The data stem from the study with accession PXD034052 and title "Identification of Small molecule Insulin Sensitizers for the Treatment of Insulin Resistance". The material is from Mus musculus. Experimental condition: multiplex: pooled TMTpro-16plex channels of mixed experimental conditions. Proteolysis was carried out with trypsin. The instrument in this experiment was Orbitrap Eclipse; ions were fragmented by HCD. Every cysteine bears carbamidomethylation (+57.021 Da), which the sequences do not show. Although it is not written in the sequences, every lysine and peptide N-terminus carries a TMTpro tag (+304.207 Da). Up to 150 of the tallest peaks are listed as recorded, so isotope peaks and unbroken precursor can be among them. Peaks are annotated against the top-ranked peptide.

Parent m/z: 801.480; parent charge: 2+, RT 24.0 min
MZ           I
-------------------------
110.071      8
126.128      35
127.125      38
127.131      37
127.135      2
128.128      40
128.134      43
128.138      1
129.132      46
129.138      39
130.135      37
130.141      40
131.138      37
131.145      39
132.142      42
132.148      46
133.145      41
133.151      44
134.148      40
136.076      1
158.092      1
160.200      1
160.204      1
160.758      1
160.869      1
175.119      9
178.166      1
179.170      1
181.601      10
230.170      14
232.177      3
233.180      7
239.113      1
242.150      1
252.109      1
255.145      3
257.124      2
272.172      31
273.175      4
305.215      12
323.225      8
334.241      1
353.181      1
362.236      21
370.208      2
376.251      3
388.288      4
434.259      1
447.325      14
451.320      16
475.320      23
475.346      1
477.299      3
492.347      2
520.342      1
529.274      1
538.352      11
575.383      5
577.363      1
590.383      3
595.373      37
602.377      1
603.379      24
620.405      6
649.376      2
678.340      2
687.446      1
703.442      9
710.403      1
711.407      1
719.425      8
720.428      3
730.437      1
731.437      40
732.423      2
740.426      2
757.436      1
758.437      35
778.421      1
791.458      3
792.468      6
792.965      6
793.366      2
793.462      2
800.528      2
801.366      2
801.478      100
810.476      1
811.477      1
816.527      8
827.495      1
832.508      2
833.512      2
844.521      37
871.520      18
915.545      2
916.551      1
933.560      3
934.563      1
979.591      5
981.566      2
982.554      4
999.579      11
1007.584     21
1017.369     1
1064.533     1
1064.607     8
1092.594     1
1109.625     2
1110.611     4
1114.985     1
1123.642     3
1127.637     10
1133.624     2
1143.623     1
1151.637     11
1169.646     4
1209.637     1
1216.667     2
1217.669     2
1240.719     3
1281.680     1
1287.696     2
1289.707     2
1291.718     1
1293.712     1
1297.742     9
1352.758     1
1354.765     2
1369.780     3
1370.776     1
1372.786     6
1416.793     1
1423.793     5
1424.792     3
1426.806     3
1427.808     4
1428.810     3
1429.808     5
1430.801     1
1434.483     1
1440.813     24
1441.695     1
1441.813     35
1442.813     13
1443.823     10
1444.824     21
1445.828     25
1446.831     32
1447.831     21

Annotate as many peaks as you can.
451.320 (y1), 538.352 (y2), 595.373 (y3), 758.437 (y4), 871.520 (y5), 999.579 (y6), 1127.637 (y7), 1240.719 (y8), 362.236 (b1), 475.320 (b2), 603.379 (b3), 731.437 (b4), 844.521 (b5), 1007.584 (b6), 1064.607 (b7), 1151.637 (b8), 520.342 (y2-H2O), 577.363 (y3-H2O), 740.426 (y4-H2O), 981.566 (y6-H2O), 982.554 (y6-NH3), 1109.625 (y7-H2O), 1110.611 (y7-NH3), 827.495 (b5-NH3), 1133.624 (b8-H2O), 334.241 (a1), 447.325 (a2), 575.383 (a3), 703.442 (a4), 816.527 (a5), 979.591 (a6), 1123.642 (a8), 792.468 (precursor-H2O^2+), 792.965 (precursor-NH3^2+), 801.478 (precursor^2+), 242.150 (internal IQ), 257.124 (internal QQ), 370.208 (internal IQQ), 136.076 (imm Y), 305.215 (tag ion), 126.128 (reporter ion), 127.125 (reporter ion), 127.131 (reporter ion), 127.135 (reporter ion), 128.128 (reporter ion), 128.134 (reporter ion), 128.138 (reporter ion), 129.132 (reporter ion), 129.138 (reporter ion), 130.135 (reporter ion), 130.141 (reporter ion), 131.138 (reporter ion), 131.145 (reporter ion), 132.142 (reporter ion), 132.148 (reporter ion), 133.145 (reporter ion), 133.151 (reporter ion), 134.148 (reporter ion), 793.462 (precursor-NH3^2+ iso1)

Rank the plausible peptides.
GIQQLYGSK
Confidence: firm
Lower-ranked matches: none close